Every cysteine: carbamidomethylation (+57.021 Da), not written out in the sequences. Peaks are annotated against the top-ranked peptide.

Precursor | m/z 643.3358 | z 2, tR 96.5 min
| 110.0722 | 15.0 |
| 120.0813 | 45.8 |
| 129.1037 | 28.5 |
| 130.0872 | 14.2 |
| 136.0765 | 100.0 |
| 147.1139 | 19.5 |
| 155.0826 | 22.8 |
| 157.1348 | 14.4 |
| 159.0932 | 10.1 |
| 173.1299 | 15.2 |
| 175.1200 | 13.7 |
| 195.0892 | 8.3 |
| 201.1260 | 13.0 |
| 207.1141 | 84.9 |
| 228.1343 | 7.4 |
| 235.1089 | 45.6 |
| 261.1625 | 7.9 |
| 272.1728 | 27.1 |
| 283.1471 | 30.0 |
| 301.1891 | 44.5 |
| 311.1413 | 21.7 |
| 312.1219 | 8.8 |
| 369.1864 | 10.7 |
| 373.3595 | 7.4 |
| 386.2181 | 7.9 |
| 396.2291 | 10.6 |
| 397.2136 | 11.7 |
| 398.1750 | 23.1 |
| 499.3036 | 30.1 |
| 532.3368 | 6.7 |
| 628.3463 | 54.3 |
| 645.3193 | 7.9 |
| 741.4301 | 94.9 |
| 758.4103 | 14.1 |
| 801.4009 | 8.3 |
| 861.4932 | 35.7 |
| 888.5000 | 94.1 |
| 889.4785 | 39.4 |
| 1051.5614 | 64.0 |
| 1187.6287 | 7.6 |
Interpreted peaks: 136.0765 is immonium Y, 741.4301 is y6, 888.5000 is y7, 207.1141 is a2, 1051.5614 is y8, 628.3463 is y5, 120.0813 is immonium F, 235.1089 is b2, 499.3036 is y4, 283.1471 is internal FY-CO, 272.1728 is y2, 398.1750 is b3, 311.1413 is internal FY, 175.1200 is y1, 369.1864 is y3-NH3, 261.1625 is internal FL, 386.2181 is y3, 228.1343 is internal LN
Best hit: SFYFLELNPR
Match probability: 99%
Precursor mass error: +5.3 ppm | Intensity explained: 68% | Bond coverage: 8 of 9 | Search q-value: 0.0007 | Source protein: Acetyl-CoA carboxylase 1 (ACACA, Q13085) | Location: 432-441 | Organism: Homo sapiens | Measured neutral mass: 1284.657 Da | Termini: one end was not made by the enzyme

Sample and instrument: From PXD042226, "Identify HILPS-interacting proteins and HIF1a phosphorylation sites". Organism of origin: Homo sapiens. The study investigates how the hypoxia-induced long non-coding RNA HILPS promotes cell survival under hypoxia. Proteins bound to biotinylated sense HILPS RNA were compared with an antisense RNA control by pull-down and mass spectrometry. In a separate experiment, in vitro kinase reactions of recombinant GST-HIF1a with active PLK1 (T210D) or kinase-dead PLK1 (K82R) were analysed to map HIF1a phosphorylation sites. Enzyme: trypsin. Spectra from Q Exactive, fragmentation method HCD.